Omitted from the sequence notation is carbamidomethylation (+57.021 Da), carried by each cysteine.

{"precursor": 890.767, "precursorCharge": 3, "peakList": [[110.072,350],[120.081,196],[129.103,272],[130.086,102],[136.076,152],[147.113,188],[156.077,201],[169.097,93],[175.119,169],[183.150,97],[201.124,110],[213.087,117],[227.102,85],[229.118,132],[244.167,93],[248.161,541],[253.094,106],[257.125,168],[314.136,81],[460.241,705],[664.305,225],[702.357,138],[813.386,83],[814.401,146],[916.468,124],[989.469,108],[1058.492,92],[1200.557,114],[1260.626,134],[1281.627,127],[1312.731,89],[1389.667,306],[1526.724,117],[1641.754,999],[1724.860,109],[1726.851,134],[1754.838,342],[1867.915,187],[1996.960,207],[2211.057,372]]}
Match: no reliable match

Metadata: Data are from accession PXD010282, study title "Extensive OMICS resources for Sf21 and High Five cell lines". Species listed for the study: Spodoptera frugiperda and Trichoplusia ni. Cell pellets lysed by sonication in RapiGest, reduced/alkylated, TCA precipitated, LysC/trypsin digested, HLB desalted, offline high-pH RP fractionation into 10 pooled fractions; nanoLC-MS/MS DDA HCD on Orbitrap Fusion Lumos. Experimental condition: strain: Sf21; material: cells; extract: tryptic peptides, high pH reversed-phase prefractionated; method: MaxQuant Andromeda peak list, HCD FTMS. Proteolytic enzyme: trypsin. Multiply charged fragments may be listed at their singly charged m/z, since the data were charge-deconvoluted.